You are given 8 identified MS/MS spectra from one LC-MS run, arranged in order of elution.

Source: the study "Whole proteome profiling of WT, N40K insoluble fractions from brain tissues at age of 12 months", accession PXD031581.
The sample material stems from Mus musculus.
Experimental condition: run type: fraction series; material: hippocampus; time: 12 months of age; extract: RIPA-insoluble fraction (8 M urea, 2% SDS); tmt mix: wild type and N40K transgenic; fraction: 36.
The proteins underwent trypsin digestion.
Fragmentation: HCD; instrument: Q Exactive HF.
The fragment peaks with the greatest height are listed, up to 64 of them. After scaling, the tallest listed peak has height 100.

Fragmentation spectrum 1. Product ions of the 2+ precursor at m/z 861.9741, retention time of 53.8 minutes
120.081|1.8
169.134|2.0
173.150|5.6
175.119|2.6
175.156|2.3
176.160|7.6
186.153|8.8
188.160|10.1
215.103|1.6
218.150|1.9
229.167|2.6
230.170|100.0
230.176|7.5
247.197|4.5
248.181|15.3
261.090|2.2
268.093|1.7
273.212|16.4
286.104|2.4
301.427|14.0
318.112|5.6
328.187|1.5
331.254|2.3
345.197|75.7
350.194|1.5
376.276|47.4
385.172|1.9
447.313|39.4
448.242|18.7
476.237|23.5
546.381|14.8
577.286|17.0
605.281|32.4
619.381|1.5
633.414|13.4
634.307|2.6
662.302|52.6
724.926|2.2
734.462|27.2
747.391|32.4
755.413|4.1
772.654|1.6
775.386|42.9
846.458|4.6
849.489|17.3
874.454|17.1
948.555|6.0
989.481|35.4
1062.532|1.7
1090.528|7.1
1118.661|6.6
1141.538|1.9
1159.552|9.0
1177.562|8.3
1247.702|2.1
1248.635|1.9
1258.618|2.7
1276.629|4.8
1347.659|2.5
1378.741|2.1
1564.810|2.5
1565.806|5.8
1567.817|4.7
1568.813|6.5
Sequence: (+229.16)-DMEGLVDTSVAK(+229.16)
Match confidence: 0.99
Molecular formula: C68[13C]8H129N15[15N]2O25S
Share of listed intensity explained: 83%
Bond coverage: 11 of 11
Assignments:
* 376.28 = y1 +K(+229.16)
* 447.31 = y2 +A
* 546.38 = y3 +V
* 633.41 = y4 +S
* 734.46 = y5 +T
* 849.49 = y6 +D
* 948.56 = y7 +V
* 1118.66 = y9 +GL
* 1247.70 = y10 +E
* 1378.74 = y11 +M
* 345.20 = b1 +(+229.16)-D
* 476.24 = b2 +M
* 605.28 = b3 +E
* 662.30 = b4 +G
* 775.39 = b5 +L
* 874.45 = b6 +V
* 989.48 = b7 +D
* 1090.53 = b8 +T
* 1177.56 = b9 +S
* 1276.63 = b10 +V
* 1347.66 = b11 +A
* 1159.55 = b9-H2O
* 1258.62 = b10-H2O
* 448.24 = a2
* 577.29 = a3
* 634.31 = a4
* 747.39 = a5
* 846.46 = a6
* 1062.53 = a8
* 1248.64 = a10
* 215.10 = int(VD)
* 261.09 = int(ME)
* 318.11 = int(MEG)
* 328.19 = int(LVD)
* 230.17 = whole tag

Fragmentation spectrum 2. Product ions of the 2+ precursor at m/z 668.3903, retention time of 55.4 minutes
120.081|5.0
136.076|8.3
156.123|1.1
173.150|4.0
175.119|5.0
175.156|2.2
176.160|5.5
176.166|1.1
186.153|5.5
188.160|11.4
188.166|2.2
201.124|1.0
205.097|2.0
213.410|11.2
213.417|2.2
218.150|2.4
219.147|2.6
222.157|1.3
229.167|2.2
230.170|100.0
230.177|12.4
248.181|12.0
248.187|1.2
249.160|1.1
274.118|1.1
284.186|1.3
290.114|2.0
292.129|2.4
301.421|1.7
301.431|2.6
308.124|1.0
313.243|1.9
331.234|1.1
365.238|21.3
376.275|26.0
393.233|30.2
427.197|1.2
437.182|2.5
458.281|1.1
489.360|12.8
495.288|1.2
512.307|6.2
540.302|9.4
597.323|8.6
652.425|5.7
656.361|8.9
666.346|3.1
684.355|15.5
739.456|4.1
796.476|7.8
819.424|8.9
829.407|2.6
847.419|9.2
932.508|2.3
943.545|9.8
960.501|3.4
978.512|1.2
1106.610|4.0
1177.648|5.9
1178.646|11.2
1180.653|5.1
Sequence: (+229.16)-YFGSYLK(+229.16)
Match confidence: 0.99
Molecular formula: C60[13C]8H100N10[15N]2O15
Share of listed intensity explained: 71%
Bond coverage: 6 of 6
Assignments:
* 376.28 = y1 +K(+229.16)
* 489.36 = y2 +L
* 652.43 = y3 +Y
* 739.46 = y4 +S
* 796.48 = y5 +G
* 943.55 = y6 +F
* 393.23 = b1 +(+229.16)-Y
* 540.30 = b2 +F
* 597.32 = b3 +G
* 684.36 = b4 +S
* 847.42 = b5 +Y
* 960.50 = b6 +L
* 666.35 = b4-H2O
* 829.41 = b5-H2O
* 365.24 = a1
* 512.31 = a2
* 656.36 = a4
* 819.42 = a5
* 932.51 = a6
* 205.10 = int(FG)
* 274.12 = int(FGS-H2O)
* 290.11 = int(GSY-H2O)
* 292.13 = int(FGS)
* 308.12 = int(GSY)
* 120.08 = imm(F)
* 136.08 = imm(Y)
* 230.17 = whole tag

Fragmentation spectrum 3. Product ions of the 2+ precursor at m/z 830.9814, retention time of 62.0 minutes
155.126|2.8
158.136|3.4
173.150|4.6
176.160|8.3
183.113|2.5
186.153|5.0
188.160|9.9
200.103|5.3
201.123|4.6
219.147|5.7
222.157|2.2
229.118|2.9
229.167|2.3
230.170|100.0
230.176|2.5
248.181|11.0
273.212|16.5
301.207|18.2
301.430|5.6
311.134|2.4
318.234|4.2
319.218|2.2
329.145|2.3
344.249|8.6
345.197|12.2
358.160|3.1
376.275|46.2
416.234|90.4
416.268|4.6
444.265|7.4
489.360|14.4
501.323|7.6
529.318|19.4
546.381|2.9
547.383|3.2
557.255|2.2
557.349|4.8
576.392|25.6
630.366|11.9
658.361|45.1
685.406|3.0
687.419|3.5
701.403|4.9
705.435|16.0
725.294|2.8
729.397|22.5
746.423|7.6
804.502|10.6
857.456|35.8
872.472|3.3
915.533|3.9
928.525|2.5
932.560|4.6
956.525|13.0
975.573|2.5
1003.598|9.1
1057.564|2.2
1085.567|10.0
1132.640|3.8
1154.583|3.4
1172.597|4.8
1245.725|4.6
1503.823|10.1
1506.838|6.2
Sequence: (+229.16)-ADLEAQVESLK(+229.16)
Match confidence: 0.99
Molecular formula: C67[13C]8H127N15[15N]2O24
Share of listed intensity explained: 79%
Bond coverage: 10 of 10
Assignments:
* 376.28 = y1 +K(+229.16)
* 489.36 = y2 +L
* 576.39 = y3 +S
* 705.44 = y4 +E
* 804.50 = y5 +V
* 932.56 = y6 +Q
* 1003.60 = y7 +A
* 1132.64 = y8 +E
* 1245.73 = y9 +L
* 301.21 = b1 +(+229.16)-A
* 416.23 = b2 +D
* 529.32 = b3 +L
* 658.36 = b4 +E
* 729.40 = b5 +A
* 857.46 = b6 +Q
* 956.53 = b7 +V
* 1085.57 = b8 +E
* 1172.60 = b9 +S
* 687.42 = y4-H2O
* 915.53 = y6-NH3
* 1154.58 = b9-H2O
* 273.21 = a1
* 501.32 = a3
* 630.37 = a4
* 701.40 = a5
* 928.53 = a7
* 183.11 = int(SL-H2O)
* 200.10 = int(AQ)
* 201.12 = int(SL)
* 229.12 = int(DL)
* 311.13 = int(EAQ-H2O)
* 329.15 = int(EAQ)
* 358.16 = int(DLE)
* 230.17 = whole tag

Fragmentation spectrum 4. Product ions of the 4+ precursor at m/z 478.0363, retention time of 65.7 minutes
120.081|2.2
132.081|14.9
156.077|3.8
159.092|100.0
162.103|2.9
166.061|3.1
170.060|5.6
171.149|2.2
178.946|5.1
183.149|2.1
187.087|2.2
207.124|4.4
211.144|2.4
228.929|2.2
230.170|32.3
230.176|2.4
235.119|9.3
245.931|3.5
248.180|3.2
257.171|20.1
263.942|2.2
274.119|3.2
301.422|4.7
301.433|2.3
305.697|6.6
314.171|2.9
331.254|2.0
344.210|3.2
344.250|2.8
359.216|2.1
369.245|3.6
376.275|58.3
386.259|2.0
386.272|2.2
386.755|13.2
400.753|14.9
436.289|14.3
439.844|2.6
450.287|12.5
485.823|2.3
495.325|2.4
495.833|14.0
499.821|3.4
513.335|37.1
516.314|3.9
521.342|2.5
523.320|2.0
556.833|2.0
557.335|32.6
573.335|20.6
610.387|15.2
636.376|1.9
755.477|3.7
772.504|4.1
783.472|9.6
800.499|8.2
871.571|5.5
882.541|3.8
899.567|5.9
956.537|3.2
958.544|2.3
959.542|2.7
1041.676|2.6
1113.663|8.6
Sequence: (+229.16)-RFGPLVVDWPHK(+229.16)
Match confidence: 0.99
Molecular formula: C86[13C]8H143N21[15N]2O19
Share of listed intensity explained: 75%
Bond coverage: 9 of 11
Assignments:
* 376.28 = y1 +K(+229.16)
* 513.34 = y2 +H
* 257.17 = y2++
* 610.39 = y3 +P
* 305.70 = y3++
* 386.27 = b1 +(+229.16)-R
* 344.21 = b4++ +FGP
* 800.50 = b5 +L
* 400.75 = b5++
* 899.57 = b6 +V
* 450.29 = b6++
* 499.82 = b7++ +V
* 1113.66 = b8 +D
* 557.34 = b8++
* 495.33 = y2-H2O
* 516.31 = b2-NH3
* 573.34 = b3-NH3
* 783.47 = b5-NH3
* 882.54 = b6-NH3
* 772.50 = a5
* 871.57 = a6
* 183.15 = int(PL-CO)
* 207.12 = int(PH-CO)
* 211.14 = int(PL)
* 235.12 = int(PH)
* 314.17 = int(VVD)
* 120.08 = imm(F)
* 159.09 = imm(W)
* 230.17 = whole tag

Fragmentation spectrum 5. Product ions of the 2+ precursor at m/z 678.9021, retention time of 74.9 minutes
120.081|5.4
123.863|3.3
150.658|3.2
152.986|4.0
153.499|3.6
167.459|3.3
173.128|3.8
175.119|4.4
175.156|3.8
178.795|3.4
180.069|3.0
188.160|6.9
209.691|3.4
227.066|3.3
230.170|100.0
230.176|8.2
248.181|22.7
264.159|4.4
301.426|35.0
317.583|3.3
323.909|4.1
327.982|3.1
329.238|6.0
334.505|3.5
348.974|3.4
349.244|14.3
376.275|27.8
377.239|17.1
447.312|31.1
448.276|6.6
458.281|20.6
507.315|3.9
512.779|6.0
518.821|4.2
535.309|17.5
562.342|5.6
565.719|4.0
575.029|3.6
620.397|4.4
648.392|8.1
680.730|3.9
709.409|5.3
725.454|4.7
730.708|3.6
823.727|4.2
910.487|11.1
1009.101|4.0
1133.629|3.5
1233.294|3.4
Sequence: (+229.16)-FASLFDAK(+229.16)
Match confidence: 0.99
Molecular formula: C59[13C]8H103N11[15N]2O16
Share of listed intensity explained: 55%
Bond coverage: 7 of 7
Assignments:
* 376.28 = y1 +K(+229.16)
* 447.31 = y2 +A
* 562.34 = y3 +D
* 709.41 = y4 +F
* 377.24 = b1 +(+229.16)-F
* 448.28 = b2 +A
* 535.31 = b3 +S
* 648.39 = b4 +L
* 910.49 = b6 +FD
* 349.24 = a1
* 507.32 = a3
* 620.40 = a4
* 120.08 = imm(F)
* 230.17 = whole tag

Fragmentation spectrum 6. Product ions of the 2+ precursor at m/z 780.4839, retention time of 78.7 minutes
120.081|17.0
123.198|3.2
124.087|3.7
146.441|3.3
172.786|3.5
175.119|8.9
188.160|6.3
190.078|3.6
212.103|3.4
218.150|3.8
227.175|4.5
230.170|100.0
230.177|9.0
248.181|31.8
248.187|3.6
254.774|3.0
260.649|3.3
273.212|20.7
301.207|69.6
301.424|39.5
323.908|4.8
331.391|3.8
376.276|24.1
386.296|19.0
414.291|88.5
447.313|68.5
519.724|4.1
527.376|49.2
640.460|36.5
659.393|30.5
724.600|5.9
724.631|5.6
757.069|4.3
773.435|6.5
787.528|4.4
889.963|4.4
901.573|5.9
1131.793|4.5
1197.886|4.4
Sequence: (+229.16)-AIILFNPDAK(+229.16)
Match confidence: 0.99
Molecular formula: C68[13C]8H124N14[15N]2O18
Share of listed intensity explained: 77%
Bond coverage: 8 of 9
Assignments:
* 376.28 = y1 +K(+229.16)
* 447.31 = y2 +A
* 659.39 = y4 +PD
* 773.44 = y5 +N
* 301.21 = b1 +(+229.16)-A
* 414.29 = b2 +I
* 527.38 = b3 +I
* 640.46 = b4 +L
* 787.53 = b5 +F
* 901.57 = b6 +N
* 273.21 = a1
* 386.30 = a2
* 212.10 = int(NP)
* 227.18 = int(II)
* 120.08 = imm(F)
* 230.17 = whole tag

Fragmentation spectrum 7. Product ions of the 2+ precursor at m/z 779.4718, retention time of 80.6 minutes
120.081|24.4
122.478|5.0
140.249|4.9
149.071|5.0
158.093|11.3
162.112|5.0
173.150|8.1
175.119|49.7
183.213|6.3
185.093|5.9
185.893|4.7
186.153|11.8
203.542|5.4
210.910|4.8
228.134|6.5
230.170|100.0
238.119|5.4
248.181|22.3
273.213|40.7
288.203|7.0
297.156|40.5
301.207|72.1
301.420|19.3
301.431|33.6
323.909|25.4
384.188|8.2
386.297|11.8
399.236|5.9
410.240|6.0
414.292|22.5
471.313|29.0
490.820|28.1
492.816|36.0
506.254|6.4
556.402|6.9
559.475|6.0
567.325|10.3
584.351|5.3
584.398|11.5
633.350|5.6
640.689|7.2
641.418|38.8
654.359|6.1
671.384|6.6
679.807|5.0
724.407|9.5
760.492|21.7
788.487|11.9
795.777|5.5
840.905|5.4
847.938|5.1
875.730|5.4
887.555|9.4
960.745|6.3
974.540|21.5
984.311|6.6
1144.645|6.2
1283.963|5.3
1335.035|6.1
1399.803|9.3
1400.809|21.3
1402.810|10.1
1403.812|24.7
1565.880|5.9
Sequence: (+229.16)-ALGLGFVSPAQLR
Match confidence: 0.99
Molecular formula: C69[13C]4H121N18[15N]O18
Share of listed intensity explained: 61%
Bond coverage: 10 of 12
Assignments:
* 175.12 = y1 +R
* 288.20 = y2 +L
* 584.35 = y5 +PAQ
* 671.38 = y6 +S
* 974.54 = y9 +GFV
* 1144.65 = y11 +GL
* 301.21 = b1 +(+229.16)-A
* 414.29 = b2 +L
* 471.31 = b3 +G
* 584.40 = b4 +L
* 641.42 = b5 +G
* 788.49 = b6 +F
* 887.56 = b7 +V
* 158.09 = y1-NH3
* 399.24 = y3-NH3
* 567.33 = y5-NH3
* 654.36 = y6-NH3
* 273.21 = a1
* 386.30 = a2
* 556.40 = a4
* 760.49 = a6
* 185.09 = int(SP)
* 228.13 = int(GLG)
* 297.16 = int(PAQ)
* 384.19 = int(SPAQ)
* 410.24 = int(PAQL)
* 120.08 = imm(F)
* 230.17 = whole tag

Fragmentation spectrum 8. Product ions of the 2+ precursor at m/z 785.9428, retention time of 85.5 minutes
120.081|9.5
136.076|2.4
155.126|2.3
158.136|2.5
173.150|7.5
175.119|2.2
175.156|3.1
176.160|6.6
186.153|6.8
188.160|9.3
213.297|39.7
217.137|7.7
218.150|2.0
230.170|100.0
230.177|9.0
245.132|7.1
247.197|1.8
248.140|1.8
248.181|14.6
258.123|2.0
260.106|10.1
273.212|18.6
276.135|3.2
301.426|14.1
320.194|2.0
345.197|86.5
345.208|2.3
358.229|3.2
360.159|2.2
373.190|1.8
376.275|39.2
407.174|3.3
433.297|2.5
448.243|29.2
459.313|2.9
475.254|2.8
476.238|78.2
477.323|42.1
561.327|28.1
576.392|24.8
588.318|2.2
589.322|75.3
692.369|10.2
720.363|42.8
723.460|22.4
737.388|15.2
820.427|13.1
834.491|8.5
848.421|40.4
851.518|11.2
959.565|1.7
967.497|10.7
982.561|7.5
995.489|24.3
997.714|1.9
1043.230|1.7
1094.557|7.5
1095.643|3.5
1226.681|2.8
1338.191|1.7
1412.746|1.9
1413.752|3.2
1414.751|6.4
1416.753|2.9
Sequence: (+229.16)-DMLMQFVTK(+229.16)
Match confidence: 0.99
Molecular formula: C65[13C]8H121N13[15N]2O18S2
Share of listed intensity explained: 79%
Bond coverage: 8 of 8
Assignments:
* 376.28 = y1 +K(+229.16)
* 477.32 = y2 +T
* 576.39 = y3 +V
* 723.46 = y4 +F
* 851.52 = y5 +Q
* 982.56 = y6 +M
* 1095.64 = y7 +L
* 1226.68 = y8 +M
* 345.20 = b1 +(+229.16)-D
* 476.24 = b2 +M
* 589.32 = b3 +L
* 720.36 = b4 +M
* 848.42 = b5 +Q
* 995.49 = b6 +F
* 1094.56 = b7 +V
* 459.31 = y2-H2O
* 834.49 = y5-NH3
* 448.24 = a2
* 561.33 = a3
* 692.37 = a4
* 820.43 = a5
* 967.50 = a6
* 217.14 = int(ML-CO)
* 245.13 = int(ML)
* 248.14 = int(QF-CO)
* 260.11 = int(MQ)
* 276.14 = int(QF)
* 373.19 = int(LMQ)
* 407.17 = int(MQF)
* 120.08 = imm(F)
* 230.17 = whole tag